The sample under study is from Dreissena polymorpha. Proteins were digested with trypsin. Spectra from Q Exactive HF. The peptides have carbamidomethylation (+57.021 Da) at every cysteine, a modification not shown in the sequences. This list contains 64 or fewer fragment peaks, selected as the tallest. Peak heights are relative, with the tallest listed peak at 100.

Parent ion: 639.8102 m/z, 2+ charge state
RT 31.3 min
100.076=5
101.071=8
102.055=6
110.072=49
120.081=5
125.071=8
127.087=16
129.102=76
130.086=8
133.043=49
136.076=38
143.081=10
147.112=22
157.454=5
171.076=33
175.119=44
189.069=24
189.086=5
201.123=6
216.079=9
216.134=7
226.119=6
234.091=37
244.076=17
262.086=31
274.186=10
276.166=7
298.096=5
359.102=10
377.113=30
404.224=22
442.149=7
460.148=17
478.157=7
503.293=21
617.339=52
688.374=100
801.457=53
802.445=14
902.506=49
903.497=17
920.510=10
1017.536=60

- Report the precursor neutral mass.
  By the relation M = (m/z − 1.00728) × 2, M is 1277.606 Da.

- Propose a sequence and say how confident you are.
  CTDTLANVQTR (prob. 0.99)

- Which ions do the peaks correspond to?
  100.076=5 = unassigned
101.071=8 = immonium Q
102.055=6 = unassigned
110.072=49 = unassigned
120.081=5 = unassigned
125.071=8 = unassigned
127.087=16 = unassigned
129.102=76 = unassigned
130.086=8 = unassigned
133.043=49 = a1
136.076=38 = unassigned
143.081=10 = unassigned
147.112=22 = unassigned
157.454=5 = unassigned
171.076=33 = unassigned
175.119=44 = y1
189.069=24 = unassigned
189.086=5 = unassigned
201.123=6 = unassigned
216.079=9 = unassigned
216.134=7 = unassigned
226.119=6 = unassigned
234.091=37 = a2
244.076=17 = b2-H2O
262.086=31 = b2
274.186=10 = unassigned
276.166=7 = y2
298.096=5 = unassigned
359.102=10 = b3-H2O
377.113=30 = b3
404.224=22 = y3
442.149=7 = unassigned
460.148=17 = b4-H2O
478.157=7 = b4
503.293=21 = y4
617.339=52 = y5
688.374=100 = y6
801.457=53 = y7
802.445=14 = unassigned
902.506=49 = y8
903.497=17 = unassigned
920.510=10 = unassigned
1017.536=60 = y9

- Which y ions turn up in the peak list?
  y1, y2, y3, y4, y5, y6, y7, y8 and y9.

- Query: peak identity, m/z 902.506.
  The peak at m/z 902.506 belongs to y8, i.e. the last 8 residues (TLANVQTR), charge 1+.

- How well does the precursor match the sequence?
  The mass error is +1.9 ppm, as the calculated m/z is 639.8090.

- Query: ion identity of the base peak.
  Ion y6 is the peak at m/z 688.374: the last 6 residues (ANVQTR), charge 1+.